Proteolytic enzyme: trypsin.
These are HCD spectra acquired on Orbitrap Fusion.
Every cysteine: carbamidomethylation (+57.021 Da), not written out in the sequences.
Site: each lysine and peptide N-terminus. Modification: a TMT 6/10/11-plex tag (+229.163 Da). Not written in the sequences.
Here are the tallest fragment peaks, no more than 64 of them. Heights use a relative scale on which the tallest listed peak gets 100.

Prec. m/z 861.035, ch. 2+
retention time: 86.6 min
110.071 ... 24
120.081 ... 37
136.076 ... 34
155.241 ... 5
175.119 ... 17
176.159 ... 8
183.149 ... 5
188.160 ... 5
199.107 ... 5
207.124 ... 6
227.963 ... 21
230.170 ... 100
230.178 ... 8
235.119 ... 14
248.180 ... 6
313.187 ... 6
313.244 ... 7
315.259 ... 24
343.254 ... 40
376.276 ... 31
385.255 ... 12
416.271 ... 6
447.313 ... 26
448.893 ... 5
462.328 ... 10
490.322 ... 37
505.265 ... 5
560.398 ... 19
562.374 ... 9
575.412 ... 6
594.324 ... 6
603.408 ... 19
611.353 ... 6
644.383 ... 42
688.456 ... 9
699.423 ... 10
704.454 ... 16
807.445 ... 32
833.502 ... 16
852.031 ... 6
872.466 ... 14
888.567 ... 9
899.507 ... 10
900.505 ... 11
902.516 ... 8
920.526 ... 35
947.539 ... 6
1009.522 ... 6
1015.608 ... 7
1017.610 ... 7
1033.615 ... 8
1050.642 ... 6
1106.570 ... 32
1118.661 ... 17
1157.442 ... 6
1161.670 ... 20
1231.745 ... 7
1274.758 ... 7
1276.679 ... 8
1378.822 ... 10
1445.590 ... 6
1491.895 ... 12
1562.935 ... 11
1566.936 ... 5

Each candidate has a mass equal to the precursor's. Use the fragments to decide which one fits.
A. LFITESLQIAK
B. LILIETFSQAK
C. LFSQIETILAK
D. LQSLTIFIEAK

Answer: A, LFITESLQIAK.

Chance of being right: 0.99
Fragment annotation:
- y1, 376.276
- y2, 447.313
- y3, 560.398
- y4, 688.456
- y6, 888.567
- y7, 1017.610
- y8, 1118.661
- y9, 1231.745
- y10, 1378.822
- b1, 343.254
- b2, 490.322
- b3, 603.408
- b4, 704.454
- b5, 833.502
- b6, 920.526
- b7, 1033.615
- b8, 1161.670
- b9, 1274.758
- b6-18, 902.516
- b7-18, 1015.608
- a1, 315.259
- a2, 462.328
- a3, 575.412
- precursor-18^2, 852.031
- int QIA, 313.187
- imm. F, 120.081
- whole tag, 230.170